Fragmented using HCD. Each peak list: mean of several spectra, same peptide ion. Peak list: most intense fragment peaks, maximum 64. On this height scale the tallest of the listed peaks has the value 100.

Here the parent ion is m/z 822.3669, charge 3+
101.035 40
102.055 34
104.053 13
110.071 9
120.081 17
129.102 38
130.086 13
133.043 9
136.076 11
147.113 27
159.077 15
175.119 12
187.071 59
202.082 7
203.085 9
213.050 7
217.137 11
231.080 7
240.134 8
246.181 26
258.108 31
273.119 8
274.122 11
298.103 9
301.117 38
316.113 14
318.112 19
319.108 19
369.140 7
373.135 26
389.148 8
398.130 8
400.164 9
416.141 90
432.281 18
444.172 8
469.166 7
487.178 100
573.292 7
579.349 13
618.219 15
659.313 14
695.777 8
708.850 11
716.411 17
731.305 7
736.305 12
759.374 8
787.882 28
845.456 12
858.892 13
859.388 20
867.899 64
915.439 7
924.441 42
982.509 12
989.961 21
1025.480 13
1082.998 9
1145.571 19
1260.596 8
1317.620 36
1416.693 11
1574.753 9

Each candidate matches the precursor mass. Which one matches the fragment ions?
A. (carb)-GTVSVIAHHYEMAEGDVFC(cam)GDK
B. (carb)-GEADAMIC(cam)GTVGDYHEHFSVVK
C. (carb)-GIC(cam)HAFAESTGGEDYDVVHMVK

B, that is, (carb)-GEADAMIC(cam)GTVGDYHEHFSVVK. Count of matched b and y ions: 5 for A, 28 for B and 3 for C.

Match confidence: very high, 99%
Fragment assignments: y(1) (147.113) | y(2) (246.181) | y(4) (432.281) | y(5) (579.349) | y(6) (716.411) | y(7) (845.456) | y(8) (982.509) | y(9) (1145.571) | y(9)++ (573.292) | y(10) (1260.596) | y(11) (1317.620) | y(11)++ (659.313) | y(12) (1416.693) | y(12)++ (708.850) | y(13)++ (759.374) | y(14) (1574.753) | y(14)++ (787.882) | y(15)++ (867.899) | y(16)++ (924.441) | y(17)++ (989.961) | y(18)++ (1025.480) | y(19)++ (1082.998) | b(1) (101.035) | b(3) (301.117) | b(4) (416.141) | b(5) (487.178) | b(6) (618.219) | b(7) (731.305) | y(1)-H2O (129.102) | y(1)-NH3 (130.086) | y(15)-H2O++ (858.892) | y(15)-NH3++ (859.388) | y(16)-H2O++ (915.439) | b(4)-H2O (398.130) | b(5)-H2O (469.166) | a(2) (202.082) | a(3) (273.119) | internal-GT (159.077) | internal-AD (187.071) | internal-AM (203.085) | internal-ADA (258.108) | internal-IC(cam) (274.122) | internal-EAD-H2O (298.103) | internal-EAD (316.113) | internal-DAM (318.112) | internal-C(cam)GT (319.108) | internal-ADAM (389.148) | imm(E) (102.055) | imm(M) (104.053) | imm(H) (110.071) | imm(F) (120.081) | imm(C(cam)) (133.043) | imm(Y) (136.076)